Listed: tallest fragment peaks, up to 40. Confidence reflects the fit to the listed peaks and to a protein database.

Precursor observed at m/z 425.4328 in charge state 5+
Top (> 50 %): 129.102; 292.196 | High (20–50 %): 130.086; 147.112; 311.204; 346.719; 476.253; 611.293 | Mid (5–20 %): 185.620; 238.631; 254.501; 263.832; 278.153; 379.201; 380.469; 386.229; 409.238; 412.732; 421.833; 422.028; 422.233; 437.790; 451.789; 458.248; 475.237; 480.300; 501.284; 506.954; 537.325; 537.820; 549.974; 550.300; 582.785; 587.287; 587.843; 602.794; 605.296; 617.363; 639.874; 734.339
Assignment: RGRPPKPLGGGTSKEEPTMK (confidence 0.99)
PTMs: none
Formula: C90H155N29O28S
Precursor mass error: -1.9 ppm
Explained intensity: 63%
Backbone bonds with an ion: 13 of 19
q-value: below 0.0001
Species: Mus musculus
Residues whose order the peaks leave open: R1-R3, P4-K6, S13-K14
Ions assigned: 129.102 is y1-H2O | 130.086 is y1-NH3 | 147.112 is y1 | 185.620 is b3²⁺ | 238.631 is y4²⁺ | 263.832 is b7³⁺ | 278.153 is y2 | 346.719 is b6²⁺ | 379.201 is y3 | 421.833 is precursor-H2O⁵⁺ | 422.028 is precursor-NH3⁵⁺ | 451.789 is b8²⁺ | 458.248 is y4-H2O | 475.237 is y8²⁺ | 476.253 is y4 | 480.300 is b9²⁺ | 506.954 is b15³⁺ | 537.325 is b11²⁺ | 549.974 is b16³⁺ | 582.785 is y11²⁺ | 587.287 is y5-H2O | 587.843 is b12²⁺ | 605.296 is y5 | 611.293 is y12²⁺ | 734.339 is y6

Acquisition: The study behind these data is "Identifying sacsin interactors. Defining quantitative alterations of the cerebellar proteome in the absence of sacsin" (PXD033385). Species listed for the study: Homo sapiens and Mus musculus. Recorded for this sample: strain: C57BL/6; material: cerebellum; genotype: wild type; extract: whole tissue lysate (8 M urea); method: Orbitrap Exploris 480. Digestion: trypsin. MS/MS fragmentation: HCD.